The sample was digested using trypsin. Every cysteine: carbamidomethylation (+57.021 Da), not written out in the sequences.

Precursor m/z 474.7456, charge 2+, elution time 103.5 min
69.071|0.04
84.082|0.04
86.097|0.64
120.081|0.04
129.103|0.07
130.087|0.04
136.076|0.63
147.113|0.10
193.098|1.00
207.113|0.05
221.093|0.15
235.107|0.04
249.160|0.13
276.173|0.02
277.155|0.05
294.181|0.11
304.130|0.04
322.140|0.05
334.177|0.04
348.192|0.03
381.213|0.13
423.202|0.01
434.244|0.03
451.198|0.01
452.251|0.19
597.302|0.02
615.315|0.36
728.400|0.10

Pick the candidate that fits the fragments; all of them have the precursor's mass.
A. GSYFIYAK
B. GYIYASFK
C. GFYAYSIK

Best fit: B
b and y ions matched: 2 for A, 8 for B and 1 for C.

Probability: 99%
Identified fragments: 84.082 imm(K-NH3) | 86.097 imm(L/I) | 120.081 imm(F) | 129.103 y1-H2O | 130.087 y1-NH3 | 136.076 imm(Y) | 147.113 y1 | 193.098 a2 | 207.113 int YA-CO | 221.093 b2 | 235.107 int YA | 276.173 y2-H2O | 277.155 y2-NH3 | 294.181 y2 | 304.130 int YAS-H2O | 322.140 int YAS | 334.177 b3 | 348.192 int IYA | 381.213 y3 | 434.244 y4-H2O | 452.251 y4 | 597.302 y5-H2O | 615.315 y5 | 728.400 y6